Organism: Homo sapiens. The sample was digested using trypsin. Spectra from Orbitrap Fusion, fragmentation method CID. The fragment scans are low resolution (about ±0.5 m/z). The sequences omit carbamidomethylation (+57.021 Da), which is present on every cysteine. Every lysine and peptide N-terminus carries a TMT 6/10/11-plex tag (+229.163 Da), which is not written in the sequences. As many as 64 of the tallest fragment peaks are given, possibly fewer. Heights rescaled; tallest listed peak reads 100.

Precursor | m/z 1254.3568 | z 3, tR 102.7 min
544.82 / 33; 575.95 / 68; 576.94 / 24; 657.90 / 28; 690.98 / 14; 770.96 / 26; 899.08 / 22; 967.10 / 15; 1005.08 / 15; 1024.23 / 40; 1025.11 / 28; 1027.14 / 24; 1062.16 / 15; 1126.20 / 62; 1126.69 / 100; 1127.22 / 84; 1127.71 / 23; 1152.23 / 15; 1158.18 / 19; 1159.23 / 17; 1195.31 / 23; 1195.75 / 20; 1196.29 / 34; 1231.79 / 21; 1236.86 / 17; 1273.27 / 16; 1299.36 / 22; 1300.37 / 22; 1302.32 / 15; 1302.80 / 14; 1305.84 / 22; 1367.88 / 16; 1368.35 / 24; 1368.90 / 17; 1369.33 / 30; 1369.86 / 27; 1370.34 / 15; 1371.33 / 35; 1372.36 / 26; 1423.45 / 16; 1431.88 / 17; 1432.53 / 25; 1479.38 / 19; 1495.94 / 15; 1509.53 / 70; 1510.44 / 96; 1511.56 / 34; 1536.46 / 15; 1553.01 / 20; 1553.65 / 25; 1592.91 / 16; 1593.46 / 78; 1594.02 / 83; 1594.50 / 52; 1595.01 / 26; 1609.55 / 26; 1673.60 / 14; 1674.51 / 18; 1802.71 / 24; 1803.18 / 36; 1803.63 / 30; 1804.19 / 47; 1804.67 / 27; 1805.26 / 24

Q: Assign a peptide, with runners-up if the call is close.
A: WELLQQMNVGTRPINLEPIFQGYIDSLK, probability 0.99

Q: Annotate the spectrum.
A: 544.82 is b2 | 575.95 is y3 | 576.94 is y3 iso1 | 657.90 is b3 | 690.98 is y4 | 770.96 is b4 | 899.08 is b5 | 967.10 is y6 | 1005.08 is b15^2 | 1024.23 is y7 | 1025.11 is y7 iso1 | 1027.14 is b6 | 1062.16 is b16^2 | 1126.69 is b17^2 | 1152.23 is y8 | 1158.18 is b7 | 1159.23 is b7 iso1 | 1195.31 is y19^2 | 1231.79 is b19^2 | 1299.36 is y9 | 1300.37 is y9 iso1 | 1302.32 is y21^2 | 1367.88 is y22^2 | 1369.33 is b21^2 | 1371.33 is b9 | 1372.36 is b9 iso1 | 1431.88 is y23^2 | 1479.38 is b23^2 | 1495.94 is y24^2 | 1509.53 is y11 | 1593.46 is b25^2 | 1673.60 is y27^2

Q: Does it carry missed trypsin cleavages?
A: It has none.

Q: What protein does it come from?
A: Keratin, type II cytoskeletal 2 epidermal (KRT2, P35908), residues 210 to 237.

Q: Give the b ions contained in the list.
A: b2, b3, b4, b5, b6, b7, b9, b15, b16, b17, b19, b21, b23 and b25.